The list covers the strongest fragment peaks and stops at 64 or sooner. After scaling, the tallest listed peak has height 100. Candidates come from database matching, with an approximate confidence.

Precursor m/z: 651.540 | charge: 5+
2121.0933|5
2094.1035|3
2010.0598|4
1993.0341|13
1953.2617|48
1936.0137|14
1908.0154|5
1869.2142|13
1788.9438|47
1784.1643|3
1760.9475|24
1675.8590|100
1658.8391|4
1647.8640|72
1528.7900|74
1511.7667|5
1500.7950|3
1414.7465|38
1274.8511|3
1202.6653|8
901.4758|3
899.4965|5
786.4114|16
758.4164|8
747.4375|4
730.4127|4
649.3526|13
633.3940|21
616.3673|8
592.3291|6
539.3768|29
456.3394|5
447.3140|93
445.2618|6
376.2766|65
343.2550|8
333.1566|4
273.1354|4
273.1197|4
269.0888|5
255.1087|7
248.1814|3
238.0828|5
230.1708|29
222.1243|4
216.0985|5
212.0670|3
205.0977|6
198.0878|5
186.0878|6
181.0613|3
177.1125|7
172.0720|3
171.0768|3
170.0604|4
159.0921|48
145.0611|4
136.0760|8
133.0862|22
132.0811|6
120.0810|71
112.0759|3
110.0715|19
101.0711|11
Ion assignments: y1 +K[+229.1629] = 376.28; y2 +A = 447.31; y3 +W = 633.39; y4 +N = 747.44; b3 +[+229.1629]-SGA = 445.26; b4 +F = 592.33; b5 +G = 649.35; b6 +H = 786.41; b7 +L = 899.50; b9 +FR = 1202.67; b11 +PD = 1414.75; b12 +N = 1528.79; b13 +F = 1675.86; b14 +I = 1788.94; b15 +F = 1936.01; b16 +G = 1993.03; b17 +Q = 2121.09; y3-NH3 = 616.37; y4-NH3 = 730.41; y6-NH3 = 901.48; b12-NH3 = 1511.77; b13-NH3 = 1658.84; a6 = 758.42; a12 = 1500.80; a13 = 1647.86; a14 = 1760.95; a15 = 1908.02; internal-SG = 145.06; internal-GN = 172.07; internal-GQ = 186.09; internal-QS-H2O = 198.09; internal-FG = 205.10; internal-QS = 216.10; internal-GQS-H2O = 255.11; internal-GQS = 273.12; internal-FGQ = 333.16; imm(Q) = 101.07; imm(H) = 110.07; imm(F) = 120.08; imm(W) = 159.09; whole tag = 230.17
Peptide candidates: {"[+229.1629]-SGAFGHLFRPDNFIFGQSGAGNNWAK[+229.1629]": "near certain"}
Elemental formula: C144[13C]8H219N39[15N]2O39; Monoisotopic mass: 3252.6623 Da; Bond coverage: 17 of 25; Protein match: Tubulin beta-3 chain (TUBB3, Q13509); Position in protein: 78-103; Taxon: Homo sapiens; Order not shown by the fragments: S1-A3, F8-R9, P10-D11, S18-N22

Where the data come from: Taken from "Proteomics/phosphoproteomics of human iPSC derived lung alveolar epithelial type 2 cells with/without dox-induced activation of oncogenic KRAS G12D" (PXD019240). organism=Homo sapiens. Sample details: strain: iPSC line with NKX2-1 GFP and SFTPC tdTomato reporters; material: iPSC-derived alveolar epithelial type 2 cells; genotype: doxycycline-inducible KRAS G12D in AAVS1; extract: whole proteome; tmt mix: doxycycline vs vehicle. Peptides were generated by digestion with trypsin. The measurements were made on Q Exactive HF-X. Note that fragments of known charge are reported as if singly charged.